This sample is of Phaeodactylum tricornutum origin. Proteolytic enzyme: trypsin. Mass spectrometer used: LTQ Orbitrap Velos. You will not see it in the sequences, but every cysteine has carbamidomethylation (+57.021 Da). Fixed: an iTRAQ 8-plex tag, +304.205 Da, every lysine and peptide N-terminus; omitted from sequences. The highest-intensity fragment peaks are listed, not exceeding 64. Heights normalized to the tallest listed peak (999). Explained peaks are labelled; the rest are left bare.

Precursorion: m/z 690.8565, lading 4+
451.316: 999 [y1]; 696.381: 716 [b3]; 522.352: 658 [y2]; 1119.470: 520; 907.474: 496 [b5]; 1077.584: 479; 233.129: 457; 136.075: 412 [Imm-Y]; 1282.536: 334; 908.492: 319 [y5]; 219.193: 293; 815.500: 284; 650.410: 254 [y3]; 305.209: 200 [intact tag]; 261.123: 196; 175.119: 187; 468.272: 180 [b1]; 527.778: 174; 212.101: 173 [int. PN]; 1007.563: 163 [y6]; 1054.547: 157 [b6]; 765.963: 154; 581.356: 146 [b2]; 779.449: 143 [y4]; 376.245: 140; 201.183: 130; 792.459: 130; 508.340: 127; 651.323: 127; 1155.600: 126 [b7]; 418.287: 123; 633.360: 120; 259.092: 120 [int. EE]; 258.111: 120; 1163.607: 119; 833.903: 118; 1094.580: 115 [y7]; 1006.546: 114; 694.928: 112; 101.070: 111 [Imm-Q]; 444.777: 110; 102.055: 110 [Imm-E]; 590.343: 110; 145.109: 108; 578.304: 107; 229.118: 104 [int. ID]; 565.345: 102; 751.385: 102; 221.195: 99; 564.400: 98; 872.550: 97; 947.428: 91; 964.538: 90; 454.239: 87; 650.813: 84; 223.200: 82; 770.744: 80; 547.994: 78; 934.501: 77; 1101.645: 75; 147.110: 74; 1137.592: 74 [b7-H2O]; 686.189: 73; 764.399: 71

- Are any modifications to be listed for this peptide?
  No modifications to list.

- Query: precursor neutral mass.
  Subtract 1.00728 from the m/z and multiply the result by 4: 2759.397 Da.

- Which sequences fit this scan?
  YIDPNFTYSNFSVEEQAK
How sure: 99%